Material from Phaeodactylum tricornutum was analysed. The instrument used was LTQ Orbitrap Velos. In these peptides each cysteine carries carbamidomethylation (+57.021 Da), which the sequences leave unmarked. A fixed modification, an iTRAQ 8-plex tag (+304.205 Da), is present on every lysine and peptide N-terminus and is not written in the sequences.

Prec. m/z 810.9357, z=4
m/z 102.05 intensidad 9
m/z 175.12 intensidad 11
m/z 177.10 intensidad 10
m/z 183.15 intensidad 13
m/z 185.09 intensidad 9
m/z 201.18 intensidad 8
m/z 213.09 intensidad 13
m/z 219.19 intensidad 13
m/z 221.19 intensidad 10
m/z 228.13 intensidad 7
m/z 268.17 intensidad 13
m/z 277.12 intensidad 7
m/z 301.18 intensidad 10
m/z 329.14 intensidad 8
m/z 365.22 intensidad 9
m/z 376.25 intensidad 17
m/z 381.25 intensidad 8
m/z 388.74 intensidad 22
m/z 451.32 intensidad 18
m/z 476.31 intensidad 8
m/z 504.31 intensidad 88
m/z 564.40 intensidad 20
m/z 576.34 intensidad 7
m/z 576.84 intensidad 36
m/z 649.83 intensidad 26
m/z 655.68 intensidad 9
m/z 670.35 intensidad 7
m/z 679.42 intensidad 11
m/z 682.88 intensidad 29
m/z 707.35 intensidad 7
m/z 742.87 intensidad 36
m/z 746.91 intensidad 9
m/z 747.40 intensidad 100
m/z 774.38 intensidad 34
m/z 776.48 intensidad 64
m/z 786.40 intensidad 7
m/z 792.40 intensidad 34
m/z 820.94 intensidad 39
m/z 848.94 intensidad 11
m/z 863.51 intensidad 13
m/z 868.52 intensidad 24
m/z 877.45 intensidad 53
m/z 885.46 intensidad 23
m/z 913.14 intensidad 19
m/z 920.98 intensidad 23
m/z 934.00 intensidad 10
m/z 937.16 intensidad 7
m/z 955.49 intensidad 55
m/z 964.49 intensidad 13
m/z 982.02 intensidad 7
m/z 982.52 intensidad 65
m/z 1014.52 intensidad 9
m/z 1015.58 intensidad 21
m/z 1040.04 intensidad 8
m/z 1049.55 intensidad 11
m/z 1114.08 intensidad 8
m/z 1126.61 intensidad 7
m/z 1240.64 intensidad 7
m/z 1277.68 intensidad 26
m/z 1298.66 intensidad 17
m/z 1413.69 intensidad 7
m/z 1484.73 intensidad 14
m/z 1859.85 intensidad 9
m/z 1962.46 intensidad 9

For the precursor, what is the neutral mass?
From (m/z − 1.00728) × 4 we get 3239.714 Da.

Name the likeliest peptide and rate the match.
- AQPPLGFFDPLGLVADGDQEKFDR | 99%

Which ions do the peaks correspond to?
[(102.05, "immonium E"), (175.12, "y1"), (185.09, "internal DP-CO"), (213.09, "internal DP"), (268.17, "internal PLG"), (365.22, "internal PPLG"), (376.25, "b1"), (381.25, "internal PLGL"), (476.31, "a2"), (504.31, "b2"), (649.83, "y8++"), (707.35, "y9++"), (742.87, "y10++"), (792.40, "y11++"), (848.94, "y12++"), (868.52, "b6"), (877.45, "y13++"), (913.14, "y22+++"), (934.00, "y14++"), (982.52, "y15++"), (1015.58, "b7"), (1040.04, "y16++"), (1126.61, "y6"), (1277.68, "b9"), (1298.66, "y8"), (1413.69, "y9"), (1484.73, "y10")]

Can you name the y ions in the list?
y1, y6, y8, y9, y10, y11, y12, y13, y14, y15, y16 and y22.